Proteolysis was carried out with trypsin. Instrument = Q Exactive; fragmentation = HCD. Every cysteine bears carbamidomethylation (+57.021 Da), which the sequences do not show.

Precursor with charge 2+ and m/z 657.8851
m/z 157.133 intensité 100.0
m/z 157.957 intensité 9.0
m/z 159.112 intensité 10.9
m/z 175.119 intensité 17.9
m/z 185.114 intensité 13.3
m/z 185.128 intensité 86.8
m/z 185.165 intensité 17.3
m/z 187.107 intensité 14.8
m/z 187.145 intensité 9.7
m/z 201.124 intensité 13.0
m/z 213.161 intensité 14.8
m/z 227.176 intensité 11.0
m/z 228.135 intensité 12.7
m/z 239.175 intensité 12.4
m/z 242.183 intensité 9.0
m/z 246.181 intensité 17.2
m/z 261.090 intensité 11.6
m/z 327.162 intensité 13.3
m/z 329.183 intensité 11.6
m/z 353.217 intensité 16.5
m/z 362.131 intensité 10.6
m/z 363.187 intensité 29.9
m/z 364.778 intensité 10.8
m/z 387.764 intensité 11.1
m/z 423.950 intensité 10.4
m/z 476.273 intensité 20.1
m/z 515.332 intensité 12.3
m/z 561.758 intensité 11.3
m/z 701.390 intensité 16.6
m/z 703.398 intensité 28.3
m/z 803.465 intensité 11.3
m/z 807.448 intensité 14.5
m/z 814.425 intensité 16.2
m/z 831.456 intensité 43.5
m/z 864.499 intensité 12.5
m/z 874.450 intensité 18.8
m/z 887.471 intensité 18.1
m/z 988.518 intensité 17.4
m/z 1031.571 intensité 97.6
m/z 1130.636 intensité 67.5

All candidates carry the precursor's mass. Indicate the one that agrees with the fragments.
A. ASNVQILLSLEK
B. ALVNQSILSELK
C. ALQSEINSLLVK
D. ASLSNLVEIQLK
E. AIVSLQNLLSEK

Answer: E

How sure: firm
Fragment assignments:
157.133	a(2)
159.112	int. VS-CO
185.128	b(2)
185.165	int. IV-CO
187.107	int. VS
201.124	int. SL
213.161	int. IV
227.176	int. LL
228.135	int. NL
329.183	int. SLQ
353.217	b(4)-H2O
363.187	y(3)
476.273	y(4)
703.398	y(6)
814.425	y(7)-NH3
831.456	y(7)
1031.571	y(9)
1130.636	y(10)